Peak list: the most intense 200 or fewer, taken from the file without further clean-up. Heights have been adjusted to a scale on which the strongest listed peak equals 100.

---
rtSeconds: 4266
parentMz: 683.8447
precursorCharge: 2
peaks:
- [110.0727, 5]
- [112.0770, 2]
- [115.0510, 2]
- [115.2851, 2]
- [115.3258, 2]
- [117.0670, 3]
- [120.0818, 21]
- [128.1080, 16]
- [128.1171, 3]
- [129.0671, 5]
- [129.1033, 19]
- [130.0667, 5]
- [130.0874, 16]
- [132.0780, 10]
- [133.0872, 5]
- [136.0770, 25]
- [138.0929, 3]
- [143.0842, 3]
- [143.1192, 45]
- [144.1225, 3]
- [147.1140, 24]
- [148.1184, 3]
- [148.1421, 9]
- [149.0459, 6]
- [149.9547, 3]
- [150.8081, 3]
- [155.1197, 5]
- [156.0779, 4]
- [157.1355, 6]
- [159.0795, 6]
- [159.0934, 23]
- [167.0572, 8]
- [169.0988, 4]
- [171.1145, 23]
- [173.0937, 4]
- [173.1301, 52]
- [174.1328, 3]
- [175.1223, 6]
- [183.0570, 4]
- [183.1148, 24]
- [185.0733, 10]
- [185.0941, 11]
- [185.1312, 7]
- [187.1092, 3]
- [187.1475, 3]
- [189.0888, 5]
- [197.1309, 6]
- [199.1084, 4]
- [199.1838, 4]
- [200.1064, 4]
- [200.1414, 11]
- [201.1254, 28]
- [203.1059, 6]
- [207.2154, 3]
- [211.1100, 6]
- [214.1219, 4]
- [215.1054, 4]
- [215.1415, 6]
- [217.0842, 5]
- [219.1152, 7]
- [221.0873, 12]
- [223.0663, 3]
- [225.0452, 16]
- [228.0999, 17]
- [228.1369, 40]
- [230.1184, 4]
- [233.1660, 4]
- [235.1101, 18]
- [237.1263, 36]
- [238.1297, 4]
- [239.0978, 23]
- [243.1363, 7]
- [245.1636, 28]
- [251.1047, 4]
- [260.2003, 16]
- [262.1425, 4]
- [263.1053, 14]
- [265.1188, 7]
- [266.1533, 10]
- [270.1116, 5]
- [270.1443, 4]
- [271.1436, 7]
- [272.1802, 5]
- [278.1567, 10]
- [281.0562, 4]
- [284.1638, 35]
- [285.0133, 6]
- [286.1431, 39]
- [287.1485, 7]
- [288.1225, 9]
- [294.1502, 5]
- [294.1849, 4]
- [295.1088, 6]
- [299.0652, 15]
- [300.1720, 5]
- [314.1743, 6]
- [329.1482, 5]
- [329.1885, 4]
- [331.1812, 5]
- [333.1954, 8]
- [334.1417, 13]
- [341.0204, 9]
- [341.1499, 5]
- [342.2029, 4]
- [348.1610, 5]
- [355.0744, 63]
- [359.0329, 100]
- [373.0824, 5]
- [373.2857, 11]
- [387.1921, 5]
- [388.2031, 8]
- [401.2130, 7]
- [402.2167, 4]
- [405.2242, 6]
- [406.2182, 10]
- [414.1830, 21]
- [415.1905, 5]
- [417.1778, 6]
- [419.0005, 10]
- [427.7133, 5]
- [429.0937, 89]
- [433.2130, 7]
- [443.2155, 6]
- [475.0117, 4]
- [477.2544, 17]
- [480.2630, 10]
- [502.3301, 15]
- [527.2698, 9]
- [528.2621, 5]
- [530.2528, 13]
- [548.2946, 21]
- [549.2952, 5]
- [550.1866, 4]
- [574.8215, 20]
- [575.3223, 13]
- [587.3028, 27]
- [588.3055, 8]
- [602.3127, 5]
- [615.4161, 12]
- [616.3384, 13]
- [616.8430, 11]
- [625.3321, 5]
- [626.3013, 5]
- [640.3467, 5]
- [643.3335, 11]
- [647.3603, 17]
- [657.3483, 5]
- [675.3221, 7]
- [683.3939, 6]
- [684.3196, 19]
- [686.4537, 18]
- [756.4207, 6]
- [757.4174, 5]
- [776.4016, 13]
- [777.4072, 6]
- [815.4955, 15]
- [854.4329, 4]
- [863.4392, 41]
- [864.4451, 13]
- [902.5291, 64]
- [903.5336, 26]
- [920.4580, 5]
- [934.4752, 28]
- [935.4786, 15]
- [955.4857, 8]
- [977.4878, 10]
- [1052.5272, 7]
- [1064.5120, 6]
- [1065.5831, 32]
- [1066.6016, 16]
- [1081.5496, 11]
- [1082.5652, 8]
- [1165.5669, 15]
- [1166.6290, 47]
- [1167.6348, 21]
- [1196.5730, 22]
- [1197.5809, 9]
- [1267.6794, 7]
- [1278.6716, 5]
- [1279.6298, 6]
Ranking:
1) AVDFASEVAAQMK (confidence 0.99)
Modified residues: none
Precursor error: +11.0 ppm
Intensity explained: 23%
Cleavages seen: 11 of 12
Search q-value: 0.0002
Observed mass: 1365.675 Da
Residues whose order the peaks leave open: A1-V2
Assigned peaks: 120.0818 (immonium F); 129.1033 (y1-H2O); 130.0874 (y1-NH3); 143.1192 (a2); 144.1225 (a2+i); 147.1140 (y1); 148.1184 (y1+i); 171.1145 (b2); 270.1116 (int(ASE-H2O)); 271.1436 (int(AAQ)); 278.1567 (y2); 286.1431 (b3); 287.1485 (b3+i); 288.1225 (int(ASE)); 334.1417 (int(DFA)); 387.1921 (int(ASEV)); 388.2031 (y3-H2O); 406.2182 (y3); 433.2130 (b4); 477.2544 (y4); 548.2946 (y5); 549.2952 (y5+i); 647.3603 (y6); 776.4016 (y7); 777.4072 (y7+i); 863.4392 (y8); 864.4451 (y8+i); 934.4752 (y9); 935.4786 (y9+i); 1064.5120 (y10-NH3); 1081.5496 (y10); 1196.5730 (y11); 1197.5809 (y11+i)

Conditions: Proteins were digested with trypsin. Recorded with HCD fragmentation (instrument: Orbitrap Fusion).